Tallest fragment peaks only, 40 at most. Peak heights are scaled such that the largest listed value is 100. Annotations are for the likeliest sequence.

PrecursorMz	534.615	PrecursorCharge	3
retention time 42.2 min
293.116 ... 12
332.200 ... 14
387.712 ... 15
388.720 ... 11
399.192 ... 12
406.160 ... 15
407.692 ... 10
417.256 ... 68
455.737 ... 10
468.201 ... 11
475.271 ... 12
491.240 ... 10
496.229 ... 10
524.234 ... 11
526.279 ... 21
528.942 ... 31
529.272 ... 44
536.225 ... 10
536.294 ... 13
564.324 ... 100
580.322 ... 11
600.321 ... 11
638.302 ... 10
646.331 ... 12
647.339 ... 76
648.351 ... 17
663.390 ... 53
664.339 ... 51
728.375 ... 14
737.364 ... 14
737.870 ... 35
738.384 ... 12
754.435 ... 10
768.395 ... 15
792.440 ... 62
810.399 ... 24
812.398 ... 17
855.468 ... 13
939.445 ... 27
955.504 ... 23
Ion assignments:
* 332.200 = y_5^2+
* 387.712 = y_6-18^2+
* 406.160 = internal-FEE
* 417.256 = y_3
* 526.279 = y_8-17^2+
* 528.942 = prec-17^3+
* 529.272 = prec-17^3+ isotope
* 564.324 = y_4
* 647.339 = b_5
* 663.390 = y_5
* 728.375 = y_11-18^2+
* 737.364 = y_11^2+
* 792.440 = y_6
* 810.399 = b_6
* 939.445 = b_7
* 955.504 = y_7
Best candidate: KFEELYEVFNKR - very strong, 99%
Elemental formula: C75H112N18O21 | Explained intensity: 63% | Backbone bonds with an ion: 6 of 11 | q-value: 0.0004 | Precursor neutral mass: 1600.823 Da | Order not shown by the fragments: F2-L5, N10-R12

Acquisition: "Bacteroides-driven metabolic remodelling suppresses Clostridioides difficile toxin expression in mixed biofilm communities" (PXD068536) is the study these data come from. Organism(s): Phocaeicola dorei CL02T00C15. Experimental condition: strain: CL02T00C15; medium: SAB+ broth. Proteins were proteolysed with trypsin. Spectrometer: timsTOF Pro.